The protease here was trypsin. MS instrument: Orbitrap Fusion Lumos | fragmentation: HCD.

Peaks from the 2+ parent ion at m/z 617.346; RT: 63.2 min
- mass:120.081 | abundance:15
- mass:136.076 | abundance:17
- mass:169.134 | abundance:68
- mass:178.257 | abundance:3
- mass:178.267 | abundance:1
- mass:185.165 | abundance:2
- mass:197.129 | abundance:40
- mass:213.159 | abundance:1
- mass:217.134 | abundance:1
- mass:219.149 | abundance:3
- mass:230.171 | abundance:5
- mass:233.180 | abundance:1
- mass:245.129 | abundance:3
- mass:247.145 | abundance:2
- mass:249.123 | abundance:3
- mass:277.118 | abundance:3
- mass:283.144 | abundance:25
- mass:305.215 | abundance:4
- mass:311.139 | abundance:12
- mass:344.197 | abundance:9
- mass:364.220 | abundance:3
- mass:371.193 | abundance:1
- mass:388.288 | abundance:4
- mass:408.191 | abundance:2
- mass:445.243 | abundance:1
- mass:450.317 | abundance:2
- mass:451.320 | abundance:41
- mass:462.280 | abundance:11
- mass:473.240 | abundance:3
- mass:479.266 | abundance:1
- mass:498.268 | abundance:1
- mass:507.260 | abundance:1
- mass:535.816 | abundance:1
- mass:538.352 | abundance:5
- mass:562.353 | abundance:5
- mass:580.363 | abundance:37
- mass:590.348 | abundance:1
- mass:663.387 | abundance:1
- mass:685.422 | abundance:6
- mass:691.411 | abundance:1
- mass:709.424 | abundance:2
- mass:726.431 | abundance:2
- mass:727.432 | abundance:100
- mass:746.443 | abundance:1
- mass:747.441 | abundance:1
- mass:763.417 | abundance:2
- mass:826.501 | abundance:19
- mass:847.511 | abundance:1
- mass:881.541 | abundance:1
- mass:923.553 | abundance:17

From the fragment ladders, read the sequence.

With m/z 617.346 and charge 2+, the precursor has a neutral mass of 1232.677 Da.

y-ion ladder, read starting at the C-terminus, from H2O plus a proton (19.018):
y1 451.320: +432.302 = K(+304.21)
y2 580.363: +129.043 = E
y3 727.432: +147.069 = F
y4 826.501: +99.069 = V
y5 923.553: +97.052 = P
Going from the last y ion to the whole peptide (MH+): 310.13 = tentatively F + Y, order unknown

b series read N-terminus first; origin at a proton (1.007):
b2 311.139: +310.132 = tentatively F + Y, order unknown
b3 408.191: +97.052 = P
b4 507.260: +99.069 = V
From the final b ion to the full peptide (MH+, water subtracted): 708.41 = a stretch of undetermined residues

These steps get as far as [310.132]PVFEK(tmtpro), leaving the gaps open.

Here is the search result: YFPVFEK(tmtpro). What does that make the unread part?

YF weighs 310.132, for the gap of 310.132.
Total: 1232.677 Da calculated, 1232.677 Da from the precursor.

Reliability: confident, 99%
Peak assignments: {"120.08": "Imm-F", "136.08": "Imm-Y", "169.13": "internal PV-CO", "197.13": "internal PV", "217.13": "internal FP-CO", "219.15": "internal VF-CO", "245.13": "internal FP", "247.15": "internal VF", "249.12": "internal FE-CO", "277.12": "internal FE", "283.14": "a2", "305.22": "tag ion", "311.14": "b2", "344.20": "internal FPV", "408.19": "b3", "451.32": "y1", "462.28": "y5 2+", "473.24": "internal PVFE", "479.27": "a4", "507.26": "b4", "535.82": "y6 2+", "562.35": "y2-H2O", "580.36": "y2", "709.42": "y3-H2O", "727.43": "y3", "826.50": "y4", "923.55": "y5"}